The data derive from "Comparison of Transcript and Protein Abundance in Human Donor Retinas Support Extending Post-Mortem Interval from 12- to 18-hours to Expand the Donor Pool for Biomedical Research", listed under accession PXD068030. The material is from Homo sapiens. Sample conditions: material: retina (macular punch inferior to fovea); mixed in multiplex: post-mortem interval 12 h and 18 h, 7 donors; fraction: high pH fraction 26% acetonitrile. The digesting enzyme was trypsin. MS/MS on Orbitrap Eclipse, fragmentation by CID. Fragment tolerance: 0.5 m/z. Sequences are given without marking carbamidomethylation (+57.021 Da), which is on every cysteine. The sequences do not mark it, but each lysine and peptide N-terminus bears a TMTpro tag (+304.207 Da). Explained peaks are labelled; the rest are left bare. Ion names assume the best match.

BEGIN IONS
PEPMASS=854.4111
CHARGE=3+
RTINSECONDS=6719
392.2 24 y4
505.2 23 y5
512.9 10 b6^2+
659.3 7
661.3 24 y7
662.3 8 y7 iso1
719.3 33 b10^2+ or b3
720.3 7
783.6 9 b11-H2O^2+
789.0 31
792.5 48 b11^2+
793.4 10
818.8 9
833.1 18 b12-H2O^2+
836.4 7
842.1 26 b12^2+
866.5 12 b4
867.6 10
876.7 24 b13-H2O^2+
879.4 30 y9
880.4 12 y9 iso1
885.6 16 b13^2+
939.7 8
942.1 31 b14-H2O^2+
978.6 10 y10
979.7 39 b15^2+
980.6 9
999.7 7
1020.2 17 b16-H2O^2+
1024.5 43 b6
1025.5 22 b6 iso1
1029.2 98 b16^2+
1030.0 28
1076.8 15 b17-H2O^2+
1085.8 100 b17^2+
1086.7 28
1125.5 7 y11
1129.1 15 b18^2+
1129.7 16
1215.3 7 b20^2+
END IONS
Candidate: DIWFGTPEGEFVSMGVISDGN
ID confidence: 0.99
Lower-ranked matches: none close
Molecular formula: C109[13C]7H170N24[15N]2O37S; Calculated mass: 2560.2116 Da; Precursor mass error: -0.1 ppm; Protein's organism: Homo sapiens; Peptide ends: one end was not made by the enzyme; Order taken from the database: D1-F4, G5-T6, P7-E10, D19-G20